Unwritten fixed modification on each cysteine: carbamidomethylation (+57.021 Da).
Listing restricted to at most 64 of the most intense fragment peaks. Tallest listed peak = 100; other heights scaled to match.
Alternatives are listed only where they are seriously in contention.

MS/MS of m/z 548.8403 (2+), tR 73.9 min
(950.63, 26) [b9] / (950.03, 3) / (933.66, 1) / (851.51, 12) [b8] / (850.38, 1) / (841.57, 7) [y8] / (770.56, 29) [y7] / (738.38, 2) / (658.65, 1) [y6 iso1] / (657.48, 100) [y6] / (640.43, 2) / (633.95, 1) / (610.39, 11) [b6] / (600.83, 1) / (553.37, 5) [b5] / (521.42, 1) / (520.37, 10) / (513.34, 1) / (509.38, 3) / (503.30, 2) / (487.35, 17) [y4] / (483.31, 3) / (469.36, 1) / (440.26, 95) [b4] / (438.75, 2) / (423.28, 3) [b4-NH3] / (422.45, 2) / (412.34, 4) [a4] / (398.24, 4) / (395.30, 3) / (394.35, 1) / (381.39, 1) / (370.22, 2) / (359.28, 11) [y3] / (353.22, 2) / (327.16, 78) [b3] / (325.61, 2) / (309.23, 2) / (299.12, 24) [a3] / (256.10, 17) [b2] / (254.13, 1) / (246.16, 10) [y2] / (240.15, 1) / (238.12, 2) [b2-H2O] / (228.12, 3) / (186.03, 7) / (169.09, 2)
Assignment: (fo)-LNAILGQIVK
Estimated probability: 0.90
Not ruled out: none
Modified residues: formylation on the N-terminus
Formula: C50H89N13O14
Precursor error: +0.8 ppm
Backbone bonds with an ion: 8 of 9
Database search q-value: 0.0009
Protein match: Glutamate receptor 1 (Gria1, P19490)
Position in protein: 209-218
Precursor neutral mass: 1095.666 Da

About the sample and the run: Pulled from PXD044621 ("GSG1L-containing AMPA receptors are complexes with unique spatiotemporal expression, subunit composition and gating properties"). This sample is of Rattus norvegicus origin. Affinity purification from solubilized rat brain membranes; SDS-PAGE, silver stain, lanes cut in two, in-gel trypsin digestion; nano-LC C18 reversed phase, Orbitrap Elite, positive ESI, CID top-10 data-dependent acquisition. The sample: material: brain membranes; extract: affinity purified protein complexes, in-gel tryptic digest. The protease used was trypsin. Instrument | LTQ Orbitrap Elite. Fragment tolerance: 0.5 m/z.